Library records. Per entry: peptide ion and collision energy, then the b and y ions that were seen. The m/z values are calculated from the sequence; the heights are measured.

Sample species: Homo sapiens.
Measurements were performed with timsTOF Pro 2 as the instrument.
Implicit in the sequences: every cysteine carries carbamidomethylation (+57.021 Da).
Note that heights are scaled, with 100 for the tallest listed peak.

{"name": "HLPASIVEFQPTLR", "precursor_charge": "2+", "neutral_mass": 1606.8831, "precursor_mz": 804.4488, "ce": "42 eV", "mass": [251.150,1357.747,718.425,486.303,1102.625,389.251,989.541,614.362,890.473,847.467,761.430,1189.658,419.240,994.536], "ab": [100,96,79,74,66,65,64,51,51,50,43,43,42,36], "ion": ["b2","y12","b7","y4","y9","y3","y8","y5","y7","b8","y6","y10","b4","b9"]}

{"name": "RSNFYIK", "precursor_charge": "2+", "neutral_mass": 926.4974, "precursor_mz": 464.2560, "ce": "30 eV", "mass": [668.315,505.252,781.399,358.183,771.404,423.260], "ab": [100,60,35,29,25,17], "ion": ["b5","b4","b6","b3","y6","y3"]}

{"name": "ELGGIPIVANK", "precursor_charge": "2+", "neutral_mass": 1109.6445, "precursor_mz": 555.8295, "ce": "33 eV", "mass": [641.398,868.525,243.134,811.504,357.177,431.261,754.482,470.261,544.345,964.546,567.314,981.609,779.466,332.193], "ab": [100,69,54,49,44,43,41,37,35,31,28,25,21,20], "ion": ["y6","y9","b2","y8","b4","y4","y7","b5","y5","b10","b6","y10","b8","y3"]}

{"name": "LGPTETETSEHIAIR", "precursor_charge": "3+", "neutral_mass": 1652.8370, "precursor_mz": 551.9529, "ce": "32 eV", "mass": [693.847,643.323,359.240,770.884,472.324,926.505,578.801,738.426,528.278,742.373,1156.596,591.767,369.716,463.756,825.458,609.383,498.256,1285.638,916.426,1386.686,1055.548], "ab": [100,71,60,51,50,47,45,45,44,42,42,41,40,38,38,29,28,27,20,11,5], "ion": ["y12(2+)","y11(2+)","y3","y14(2+)","y4","y8","y10(2+)","y6","y9(2+)","y13(2+)","y10","b11(2+)","y6(2+)","y8(2+)","y7","y5","b5","y11","b9","y12","y9"]}

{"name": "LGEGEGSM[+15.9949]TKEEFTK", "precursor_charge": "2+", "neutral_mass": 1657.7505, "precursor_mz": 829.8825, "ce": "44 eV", "mass": [630.273,882.457,395.229,248.160,1029.492,486.219,1512.652,1173.546,524.271,653.314,1359.610,1135.494,1411.605,543.241,1264.536], "ab": [100,93,89,88,84,72,71,62,59,58,47,44,44,38,11], "ion": ["b7","y7","y3","y2","y8","b5","b14","y10","y4","y5","y12","b11","b13","b6","b12"]}

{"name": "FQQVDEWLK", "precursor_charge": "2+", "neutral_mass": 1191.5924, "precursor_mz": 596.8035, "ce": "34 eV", "mass": [276.134,789.414,503.261,575.319,917.473,690.346,446.276,404.193,1045.531], "ab": [100,81,63,48,46,44,41,38,31], "ion": ["b2","y6","b4","y4","y7","y5","y3","b3","y8"]}

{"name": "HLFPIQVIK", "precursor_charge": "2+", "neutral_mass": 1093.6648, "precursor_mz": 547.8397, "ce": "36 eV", "mass": [398.219,495.271,697.461,608.355,844.529,359.265,948.567,251.150,487.324,260.197,736.414,957.613,835.482], "ab": [100,95,77,70,64,63,63,60,59,55,52,42,40], "ion": ["b3","b4","y6","b5","y7","y3","b8","b2","y4","y2","b6","y8","b7"]}

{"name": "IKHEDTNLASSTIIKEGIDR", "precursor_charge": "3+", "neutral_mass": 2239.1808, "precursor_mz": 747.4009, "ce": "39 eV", "mass": [460.251,931.479,866.957,809.444,976.028,705.865,403.230,830.473,701.899,1000.008,645.357,472.282,609.838,589.294,1289.706,508.288,419.706,838.405,919.486,943.557,1033.542,1410.722,1218.669,1297.638,951.489,717.389,1044.605,1131.637,762.407,649.323,1022.527], "ab": [100,96,92,74,74,73,71,69,65,64,63,59,55,55,54,52,49,48,41,41,41,34,32,31,30,27,27,20,19,17,15], "ion": ["y4","y17(2+)","y16(2+)","y15(2+)","b18(2+)","b13(2+)","y3","y7","y13(2+)","y18(2+)","y12(2+)","y8(2+)","y11(2+)","y5","y12","b4","b7(2+)","b7","b17(2+)","y8","b19(2+)","b13","y11","b12","b8","y6","y9","y10","b14(2+)","b12(2+)","b9"]}

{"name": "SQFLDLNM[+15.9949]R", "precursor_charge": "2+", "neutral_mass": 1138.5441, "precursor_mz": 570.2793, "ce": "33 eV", "mass": [777.392,924.461,664.308,363.166,549.281,436.197,591.277,965.440,216.098], "ab": [100,74,53,53,53,37,34,33,30], "ion": ["y6","y7","y5","b3","y4","y3","b5","b8","b2"]}